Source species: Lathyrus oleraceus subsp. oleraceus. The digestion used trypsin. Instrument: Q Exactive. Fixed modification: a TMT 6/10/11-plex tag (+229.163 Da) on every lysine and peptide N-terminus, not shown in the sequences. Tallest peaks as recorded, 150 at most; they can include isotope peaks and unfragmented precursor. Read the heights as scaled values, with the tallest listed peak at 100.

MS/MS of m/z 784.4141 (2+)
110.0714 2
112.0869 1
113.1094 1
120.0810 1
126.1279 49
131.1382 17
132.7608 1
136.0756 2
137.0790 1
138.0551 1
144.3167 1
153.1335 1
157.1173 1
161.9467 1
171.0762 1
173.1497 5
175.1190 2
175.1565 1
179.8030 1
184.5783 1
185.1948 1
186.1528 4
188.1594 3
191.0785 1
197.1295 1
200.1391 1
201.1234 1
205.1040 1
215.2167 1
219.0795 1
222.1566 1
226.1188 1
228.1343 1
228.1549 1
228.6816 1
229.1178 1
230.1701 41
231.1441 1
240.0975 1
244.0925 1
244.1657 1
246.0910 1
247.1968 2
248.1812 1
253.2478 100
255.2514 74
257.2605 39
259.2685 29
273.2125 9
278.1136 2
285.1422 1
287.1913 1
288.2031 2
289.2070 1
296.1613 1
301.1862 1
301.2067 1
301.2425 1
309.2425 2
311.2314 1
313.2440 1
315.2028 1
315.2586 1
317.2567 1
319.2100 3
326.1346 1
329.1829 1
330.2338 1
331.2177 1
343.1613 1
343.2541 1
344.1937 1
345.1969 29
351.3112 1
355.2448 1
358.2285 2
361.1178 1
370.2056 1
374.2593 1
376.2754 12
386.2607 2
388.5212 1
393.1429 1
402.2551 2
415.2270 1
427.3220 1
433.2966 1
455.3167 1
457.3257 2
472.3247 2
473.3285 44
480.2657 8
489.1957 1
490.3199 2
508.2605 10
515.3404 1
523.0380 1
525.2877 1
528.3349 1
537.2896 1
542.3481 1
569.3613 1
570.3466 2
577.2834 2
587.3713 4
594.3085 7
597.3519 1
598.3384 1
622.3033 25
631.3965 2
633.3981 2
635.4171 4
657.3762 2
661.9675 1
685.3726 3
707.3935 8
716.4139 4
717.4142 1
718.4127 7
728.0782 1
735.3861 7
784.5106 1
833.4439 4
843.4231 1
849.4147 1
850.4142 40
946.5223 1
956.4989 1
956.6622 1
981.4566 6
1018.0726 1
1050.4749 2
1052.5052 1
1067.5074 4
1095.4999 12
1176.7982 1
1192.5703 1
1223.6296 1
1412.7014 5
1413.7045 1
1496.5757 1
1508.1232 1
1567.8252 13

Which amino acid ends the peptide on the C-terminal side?
Lysine, written K.

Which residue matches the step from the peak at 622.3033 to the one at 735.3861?
Taking the difference yields 113.0828, in agreement with leucine or isoleucine (L/I), residue mass 113.0841.

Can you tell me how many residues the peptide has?
The peptide has 9 residues.

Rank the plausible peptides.
DYNIDMNPK
Chance of being right: 99%

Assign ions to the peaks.
* 376.28 = y1 +K
* 473.33 = y2 +P
* 587.37 = y3 +N
* 718.41 = y4 +M
* 833.44 = y5 +D
* 946.52 = y6 +I
* 1223.63 = y8 +YN
* 345.20 = b1 +D
* 508.26 = b2 +Y
* 622.30 = b3 +N
* 735.39 = b4 +I
* 850.41 = b5 +D
* 981.46 = b6 +M
* 1095.50 = b7 +N
* 455.32 = y2-H2O
* 569.36 = y3-H2O
* 570.35 = y3-NH3
* 480.27 = a2
* 594.31 = a3
* 707.39 = a4
* 1067.51 = a7
* 1567.83 = p
* 343.16 = internal-NID
* 361.12 = internal-DMN
* 136.08 = Y immonium
* 230.17 = cleaved tag
* 126.13 = reporter
* 131.14 = reporter
* 137.08 = Y immonium isotope